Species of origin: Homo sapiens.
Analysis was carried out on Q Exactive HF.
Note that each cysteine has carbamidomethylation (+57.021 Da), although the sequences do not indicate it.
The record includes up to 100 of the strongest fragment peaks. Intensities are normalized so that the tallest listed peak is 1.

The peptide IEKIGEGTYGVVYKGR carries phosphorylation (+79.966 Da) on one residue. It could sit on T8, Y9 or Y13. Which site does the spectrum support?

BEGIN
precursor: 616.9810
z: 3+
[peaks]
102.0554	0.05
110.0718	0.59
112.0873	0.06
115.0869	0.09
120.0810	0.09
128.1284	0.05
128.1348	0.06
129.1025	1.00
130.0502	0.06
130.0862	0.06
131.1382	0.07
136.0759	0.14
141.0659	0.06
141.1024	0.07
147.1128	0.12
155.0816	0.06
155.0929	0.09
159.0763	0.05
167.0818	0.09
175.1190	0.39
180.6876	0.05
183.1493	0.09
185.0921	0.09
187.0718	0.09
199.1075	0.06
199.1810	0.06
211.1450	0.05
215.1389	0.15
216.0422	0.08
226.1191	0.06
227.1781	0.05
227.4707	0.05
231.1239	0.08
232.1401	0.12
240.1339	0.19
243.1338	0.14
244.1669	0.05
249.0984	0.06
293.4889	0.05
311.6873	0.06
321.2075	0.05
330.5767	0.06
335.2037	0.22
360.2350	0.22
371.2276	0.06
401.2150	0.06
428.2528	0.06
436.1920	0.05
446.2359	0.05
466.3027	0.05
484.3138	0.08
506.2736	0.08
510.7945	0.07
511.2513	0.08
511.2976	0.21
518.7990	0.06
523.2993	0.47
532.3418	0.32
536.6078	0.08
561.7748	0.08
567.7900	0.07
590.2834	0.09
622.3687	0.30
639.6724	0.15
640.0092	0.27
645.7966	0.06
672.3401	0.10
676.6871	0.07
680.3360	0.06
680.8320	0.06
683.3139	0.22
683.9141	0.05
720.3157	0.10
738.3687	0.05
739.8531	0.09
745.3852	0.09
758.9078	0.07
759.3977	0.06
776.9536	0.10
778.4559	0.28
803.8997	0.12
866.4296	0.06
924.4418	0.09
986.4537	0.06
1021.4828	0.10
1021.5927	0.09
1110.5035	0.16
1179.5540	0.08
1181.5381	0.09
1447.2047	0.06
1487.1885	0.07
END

The fragment evidence, y8++ at 511.2513 and y8 at 1021.4828, agrees with Y9 but not with T8. Judged by y4 at 523.2993, y5 at 622.3687 and y7 at 778.4559, the fit is to Y9 and not to Y13. Site = Y9; peptide = IEKIGEGTY[+79.9663]GVVYKGR.

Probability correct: 99%
Ion assignments: 175.1190 = y1; 232.1401 = y2; 360.2350 = y3; 523.2993 = y4; 622.3687 = y5; 311.6873 = y5++; 778.4559 = y7; 1021.4828 = y8; 511.2513 = y8++; 561.7748 = y9++; 1179.5540 = y10; 590.2834 = y10++; 683.3139 = y12++; 739.8531 = y13++; 803.8997 = y14++; 243.1338 = b2; 371.2276 = b3; 484.3138 = b4; 506.2736 = y4-NH3; 645.7966 = y11-H2O++; 466.3027 = b4-H2O; 215.1389 = a2; 428.2528 = internal-EKIG; 102.0554 = imm. E; 112.0873 = imm. R-NH3; 136.0759 = imm. Y; 216.0422 = imm. Y(ph)